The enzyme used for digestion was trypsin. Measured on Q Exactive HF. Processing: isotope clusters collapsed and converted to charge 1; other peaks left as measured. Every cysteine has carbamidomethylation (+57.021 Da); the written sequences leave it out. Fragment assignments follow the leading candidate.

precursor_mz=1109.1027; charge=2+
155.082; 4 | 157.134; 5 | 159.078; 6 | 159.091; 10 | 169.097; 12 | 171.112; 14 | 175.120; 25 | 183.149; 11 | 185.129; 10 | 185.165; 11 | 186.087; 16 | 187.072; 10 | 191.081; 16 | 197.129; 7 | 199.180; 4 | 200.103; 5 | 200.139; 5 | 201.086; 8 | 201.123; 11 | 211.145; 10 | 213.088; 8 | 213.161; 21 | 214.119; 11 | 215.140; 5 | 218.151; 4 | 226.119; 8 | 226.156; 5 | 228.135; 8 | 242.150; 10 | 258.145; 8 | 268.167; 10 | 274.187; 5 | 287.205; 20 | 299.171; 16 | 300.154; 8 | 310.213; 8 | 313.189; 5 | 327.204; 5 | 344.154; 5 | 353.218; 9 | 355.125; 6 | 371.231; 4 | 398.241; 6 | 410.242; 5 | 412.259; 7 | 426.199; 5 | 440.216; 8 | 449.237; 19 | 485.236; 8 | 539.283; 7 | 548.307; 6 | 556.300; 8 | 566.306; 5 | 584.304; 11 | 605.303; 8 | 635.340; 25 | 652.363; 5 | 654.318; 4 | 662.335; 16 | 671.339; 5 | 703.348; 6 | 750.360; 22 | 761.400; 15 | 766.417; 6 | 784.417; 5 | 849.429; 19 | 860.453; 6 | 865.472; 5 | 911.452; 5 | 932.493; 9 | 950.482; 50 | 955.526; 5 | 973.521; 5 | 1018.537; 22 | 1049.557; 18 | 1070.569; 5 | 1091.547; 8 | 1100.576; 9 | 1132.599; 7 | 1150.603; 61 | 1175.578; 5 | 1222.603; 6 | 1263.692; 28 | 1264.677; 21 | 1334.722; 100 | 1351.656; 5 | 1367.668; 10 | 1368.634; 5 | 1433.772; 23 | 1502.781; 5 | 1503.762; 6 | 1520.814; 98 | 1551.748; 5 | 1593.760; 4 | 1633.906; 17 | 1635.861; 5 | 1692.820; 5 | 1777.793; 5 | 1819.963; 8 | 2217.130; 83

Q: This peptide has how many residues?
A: Number of residues: 23.

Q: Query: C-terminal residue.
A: K = lysine.

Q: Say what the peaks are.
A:
* 218.151 = y2 +AK
* 449.237 = y5 +SGS
* 548.307 = y6 +V
* 635.340 = y7 +S
* 750.360 = y8 +D
* 849.429 = y9 +V
* 950.482 = y10 +T
* 1049.557 = y11 +V
* 1150.603 = y12 +T
* 1263.692 = y13 +L
* 1334.722 = y14 +A
* 1433.772 = y15 +V
* 1520.814 = y16 +S
* 1633.906 = y17 +I
* 1819.963 = y19 +GE
* 213.161 = b2 +VL
* 398.241 = b4 +GQ
* 584.304 = b6 +GE
* 784.417 = b8 +IS
* 200.139 = y2-H2O
* 201.123 = y2-NH3
* 1132.599 = y12-H2O
* 766.417 = b8-H2O
* 865.472 = b9-H2O
* 185.165 = a2
* 1100.576 = precursor-NH3^2+
* 157.134 = int AL-CO
* 159.078 = int SA
* 171.112 = int LG
* 185.129 = int AL
* 186.087 = int GQ
* 187.072 = int GE
* 197.129 = int LT-H2O
* 215.140 = int LT
* 258.145 = int SVA
* 299.171 = int LGQ
* 300.154 = int GEI
* 371.231 = int ISVA

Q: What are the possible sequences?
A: {"VLGQGEISVALTVTVDSVSGSAK": "99%"}

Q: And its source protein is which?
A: Large ribosomal subunit protein uL15 (rplO, A0ABY3Z4L2), residues 115 to 137.

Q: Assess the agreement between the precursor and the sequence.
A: Calculated m/z: 1109.1023; error: +0.4 ppm.

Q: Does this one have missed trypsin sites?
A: No site was missed.